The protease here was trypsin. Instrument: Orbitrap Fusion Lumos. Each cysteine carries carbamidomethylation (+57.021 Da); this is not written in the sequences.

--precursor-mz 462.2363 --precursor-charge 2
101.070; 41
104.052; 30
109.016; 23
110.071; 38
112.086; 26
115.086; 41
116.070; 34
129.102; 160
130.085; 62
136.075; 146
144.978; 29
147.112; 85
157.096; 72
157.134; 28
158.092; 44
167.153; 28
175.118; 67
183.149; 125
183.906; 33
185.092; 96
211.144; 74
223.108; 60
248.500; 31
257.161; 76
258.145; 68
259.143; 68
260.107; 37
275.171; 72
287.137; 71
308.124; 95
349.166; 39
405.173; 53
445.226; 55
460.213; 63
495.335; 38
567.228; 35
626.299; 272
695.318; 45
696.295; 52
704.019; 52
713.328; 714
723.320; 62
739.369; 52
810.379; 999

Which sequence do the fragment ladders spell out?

With m/z 462.2363 and charge 2+, the precursor has a neutral mass of 922.458 Da.

y series | from C-terminus | start H2O + H+ (19.018):
y1 147.112: +128.094 = K
y2 275.171: +128.059 = Q
y 626.299: +351.128 = a stretch that the mass alone does not identify
y 713.328: +87.029 = S
y 810.379: +97.051 = P
What remains between the final y ion and the whole peptide (MH+)? 113.09 = L/I

Partial sequence: LPS[gap 351.128]QK. L = Leu or Ile.

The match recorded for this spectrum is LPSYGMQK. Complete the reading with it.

YGM weighs 351.125, for the gap of 351.128.
Total: 922.458 Da calculated, 922.458 Da from the precursor.

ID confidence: 0.98
Explained peaks:
ion	m/z
y(1)	147.112
y(2)	275.171
y(5)	626.299
y(6)	713.328
y(7)	810.379
b(2)	211.144
y(1)-H2O	129.102
y(1)-NH3	130.085
y(2)-H2O	257.161
y(2)-NH3	258.145
y(6)-H2O	695.318
y(6)-NH3	696.295
a(2)	183.149
internal PS-CO	157.096
internal PS	185.092
internal MQ	260.107
internal SYG	308.124
internal PSYG	405.173
Q immonium	101.070
M immonium	104.052
Y immonium	136.075